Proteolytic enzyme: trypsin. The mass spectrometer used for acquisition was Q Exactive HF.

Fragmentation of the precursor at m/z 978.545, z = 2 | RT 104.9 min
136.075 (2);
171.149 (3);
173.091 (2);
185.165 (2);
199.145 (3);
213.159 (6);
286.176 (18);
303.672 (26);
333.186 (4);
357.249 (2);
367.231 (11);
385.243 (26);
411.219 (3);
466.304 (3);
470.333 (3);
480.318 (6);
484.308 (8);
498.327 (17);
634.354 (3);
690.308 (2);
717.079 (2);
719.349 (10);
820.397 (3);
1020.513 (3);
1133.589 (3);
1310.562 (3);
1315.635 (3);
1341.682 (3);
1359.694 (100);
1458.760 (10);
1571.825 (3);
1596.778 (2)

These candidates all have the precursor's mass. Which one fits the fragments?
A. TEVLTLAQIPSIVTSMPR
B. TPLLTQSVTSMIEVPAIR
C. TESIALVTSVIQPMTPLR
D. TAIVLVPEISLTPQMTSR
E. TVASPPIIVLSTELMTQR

Answer: D (TAIVLVPEISLTPQMTSR).

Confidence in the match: 99%
Fragment assignments:
y6 719.349
y7 820.397
y9 1020.513
y10 1133.589
y12 1359.694
y13 1458.760
b2 173.091
b3 286.176
b4 385.243
b5 498.327
y12-H2O 1341.682
b4-H2O 367.231
b5-H2O 480.318
a4 357.249
a5 470.333
internal-IV-CO 185.165
internal-IV 213.159